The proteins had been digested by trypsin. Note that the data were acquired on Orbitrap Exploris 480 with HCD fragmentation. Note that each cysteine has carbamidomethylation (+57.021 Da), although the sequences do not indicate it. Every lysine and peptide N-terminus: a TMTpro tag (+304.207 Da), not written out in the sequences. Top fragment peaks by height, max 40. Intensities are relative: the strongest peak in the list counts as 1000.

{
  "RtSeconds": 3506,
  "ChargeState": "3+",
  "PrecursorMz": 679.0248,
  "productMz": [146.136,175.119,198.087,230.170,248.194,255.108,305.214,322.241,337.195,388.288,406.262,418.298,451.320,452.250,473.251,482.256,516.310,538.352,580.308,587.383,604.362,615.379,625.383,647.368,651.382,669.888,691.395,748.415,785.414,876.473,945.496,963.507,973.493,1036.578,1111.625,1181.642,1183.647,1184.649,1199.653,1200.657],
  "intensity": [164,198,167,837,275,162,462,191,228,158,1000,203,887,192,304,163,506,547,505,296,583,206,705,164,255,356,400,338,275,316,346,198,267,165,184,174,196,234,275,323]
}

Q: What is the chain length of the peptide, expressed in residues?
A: Peptide length = 14 residues.

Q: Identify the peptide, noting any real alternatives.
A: TPTSGQSVSTCSSK (confidence 99%)

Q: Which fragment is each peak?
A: 406.262 = b1+ | 451.320 = y1+ | 625.383 = y3+ | 604.362 = b3+ | 538.352 = y2+ | 305.214 = intact tag | 691.395 = b4+ | 945.496 = b7-H2O+ | 748.415 = b5+ | 876.473 = b6+ | 785.414 = y4+ | 973.493 = y6+ | 963.507 = b7+

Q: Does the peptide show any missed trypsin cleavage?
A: Count: 0.

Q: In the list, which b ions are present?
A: b1, b3, b4, b5, b6 and b7.

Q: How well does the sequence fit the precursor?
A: Theoretical m/z 679.0256; mass error -1.1 ppm.